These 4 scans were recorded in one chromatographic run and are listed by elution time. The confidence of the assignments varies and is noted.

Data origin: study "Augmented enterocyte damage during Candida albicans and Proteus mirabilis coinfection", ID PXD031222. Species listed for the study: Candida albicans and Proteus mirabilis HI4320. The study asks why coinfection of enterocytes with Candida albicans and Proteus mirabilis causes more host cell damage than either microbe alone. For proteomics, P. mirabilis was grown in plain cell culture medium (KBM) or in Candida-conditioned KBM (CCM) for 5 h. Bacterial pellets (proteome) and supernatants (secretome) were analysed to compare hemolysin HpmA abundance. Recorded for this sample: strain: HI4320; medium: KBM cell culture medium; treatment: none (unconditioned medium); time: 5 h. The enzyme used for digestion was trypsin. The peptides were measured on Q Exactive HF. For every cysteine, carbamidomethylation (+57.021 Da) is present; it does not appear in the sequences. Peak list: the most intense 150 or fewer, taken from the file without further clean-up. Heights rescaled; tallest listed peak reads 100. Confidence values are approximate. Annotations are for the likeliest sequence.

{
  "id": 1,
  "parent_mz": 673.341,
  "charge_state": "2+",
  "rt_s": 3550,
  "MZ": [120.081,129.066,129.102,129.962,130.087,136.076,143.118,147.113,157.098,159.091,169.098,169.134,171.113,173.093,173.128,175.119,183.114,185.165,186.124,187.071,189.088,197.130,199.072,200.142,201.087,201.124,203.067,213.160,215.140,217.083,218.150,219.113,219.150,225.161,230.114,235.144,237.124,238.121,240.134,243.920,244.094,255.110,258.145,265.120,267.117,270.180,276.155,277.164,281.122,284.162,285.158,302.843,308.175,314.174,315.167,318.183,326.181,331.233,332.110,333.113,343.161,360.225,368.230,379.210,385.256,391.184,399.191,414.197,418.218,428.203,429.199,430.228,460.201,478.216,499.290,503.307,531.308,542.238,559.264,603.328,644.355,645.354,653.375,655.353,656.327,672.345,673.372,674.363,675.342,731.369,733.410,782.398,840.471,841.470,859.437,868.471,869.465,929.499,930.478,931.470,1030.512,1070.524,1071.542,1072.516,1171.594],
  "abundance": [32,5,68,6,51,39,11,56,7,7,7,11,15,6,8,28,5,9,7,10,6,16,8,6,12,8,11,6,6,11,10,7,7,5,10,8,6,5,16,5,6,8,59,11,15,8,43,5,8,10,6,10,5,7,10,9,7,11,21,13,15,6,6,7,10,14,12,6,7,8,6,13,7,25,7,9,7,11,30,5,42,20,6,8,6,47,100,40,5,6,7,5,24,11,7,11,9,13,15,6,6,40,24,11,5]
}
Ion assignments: y1-18 (129.102), y2-18 (258.145), y1 (147.113), y1-17 (130.087), y2 (276.155), b9 (1070.524), F immonium (120.081), b4 (559.264), y4 (478.216), a7 (840.471), internal SDE (332.110), y3 (391.184), internal PVSD (399.191), b4-17 (542.238), b7 (868.471), a7 isotope (841.470), internal PVS (284.162), b2-17 (281.122), y4-18 (460.201), internal RFNI (531.308), internal RFN (418.218), y6-18 (656.327)
Interpretation: [Delta:H(2)C(2)]-DRFNIPVSDEK [0.80] / another sequence or form [0.20]

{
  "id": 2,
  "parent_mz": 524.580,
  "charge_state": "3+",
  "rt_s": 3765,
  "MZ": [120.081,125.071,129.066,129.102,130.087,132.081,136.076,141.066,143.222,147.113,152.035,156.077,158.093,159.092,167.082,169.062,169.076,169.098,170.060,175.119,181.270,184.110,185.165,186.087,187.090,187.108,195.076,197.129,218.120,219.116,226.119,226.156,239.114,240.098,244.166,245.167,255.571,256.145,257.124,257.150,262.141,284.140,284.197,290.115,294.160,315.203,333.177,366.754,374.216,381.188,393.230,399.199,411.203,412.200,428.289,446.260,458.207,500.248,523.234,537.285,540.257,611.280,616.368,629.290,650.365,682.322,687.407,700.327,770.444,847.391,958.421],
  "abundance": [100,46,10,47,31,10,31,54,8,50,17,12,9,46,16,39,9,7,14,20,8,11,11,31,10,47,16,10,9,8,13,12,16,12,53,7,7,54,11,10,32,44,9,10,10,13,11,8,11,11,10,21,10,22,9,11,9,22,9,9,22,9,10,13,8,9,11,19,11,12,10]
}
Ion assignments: F immonium (120.081), y1 (147.113), y1-18 (129.102), W immonium (159.092), b2-17 (169.062), y2 (262.141), y1-17 (130.087), b2 (186.087), internal PWQQ (540.257), y4 (500.248), internal PWQ (412.200), y3 (399.199), y6 (700.327), y5 (629.290), y7 (847.391), y3-18 (381.188), b2 isotope (187.090), y8-17 (958.421), a2 (158.093), y5-18 (611.280), y6-18 (682.322)
Interpretation: ANPWQQFAETHN[Deamidated]K [0.99]
Protein match: 30S ribosomal protein S1 (rpsA, B4ET27); Protein positions: 351-363; Residues whose order the peaks leave open: A1-N2, P3-Q6

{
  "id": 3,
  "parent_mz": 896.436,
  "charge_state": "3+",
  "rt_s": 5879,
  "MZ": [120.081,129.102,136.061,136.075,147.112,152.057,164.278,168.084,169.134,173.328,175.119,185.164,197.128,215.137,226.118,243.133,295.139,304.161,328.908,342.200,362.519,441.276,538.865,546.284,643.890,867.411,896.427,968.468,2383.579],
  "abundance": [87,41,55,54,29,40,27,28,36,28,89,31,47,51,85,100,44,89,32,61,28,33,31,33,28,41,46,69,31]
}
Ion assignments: b2 (243.133), y2 (304.161), y1 (175.119), b3 (342.200), a2 (215.137), y4 (546.284), b4 (441.276)
Interpretation: LEVVVN[Deamidated]ERREEEQAMQAEIEER [0.45] / LEVVVNERREEEQ[Deamidated]AMQAEIEER [0.25] / LEVVVNERREEEQAMQ[Deamidated]AEIEER [0.15] / another sequence or form [0.15]
Protein match: DNA-binding protein (hns, B4EXS1); Protein positions: 33-54

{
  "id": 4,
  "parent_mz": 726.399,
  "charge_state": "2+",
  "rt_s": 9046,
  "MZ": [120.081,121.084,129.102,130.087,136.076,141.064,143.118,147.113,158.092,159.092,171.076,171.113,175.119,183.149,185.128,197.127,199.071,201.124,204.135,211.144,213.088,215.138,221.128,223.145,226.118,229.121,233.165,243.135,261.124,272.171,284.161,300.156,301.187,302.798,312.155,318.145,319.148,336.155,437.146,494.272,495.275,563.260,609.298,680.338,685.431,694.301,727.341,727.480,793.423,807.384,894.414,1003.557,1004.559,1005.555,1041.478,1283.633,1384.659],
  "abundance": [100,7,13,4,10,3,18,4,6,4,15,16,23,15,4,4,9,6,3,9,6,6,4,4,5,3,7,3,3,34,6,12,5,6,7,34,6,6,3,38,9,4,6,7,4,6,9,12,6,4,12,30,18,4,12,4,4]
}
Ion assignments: F immonium (120.081), y4 (494.272), b3-18 (318.145), y9 (1003.557), y1 (175.119), y9 isotope (1004.559), internal IP-28 (183.149), b2-18 (171.076), internal LAN[Deamidated] (300.156), internal IP (211.144), y4 isotope (495.275), F immonium isotope (121.084), y6 (680.338), y5 (609.298), y1-17 (158.092), b3 (336.155), y7 (793.423), b3-18 isotope (319.148), y9 2nd isotope (1005.555), internal LA (185.128)
Interpretation: STFIPILAN[Deamidated]TFAR [0.99]
Protein match: Undecaprenyl-phosphate 4-deoxy-4-formamido-L-arabinose transferase (arnC, B4ETL6); Protein positions: 181-193; Residues whose order the peaks leave open: S1-F3, P5-I6, T10-A12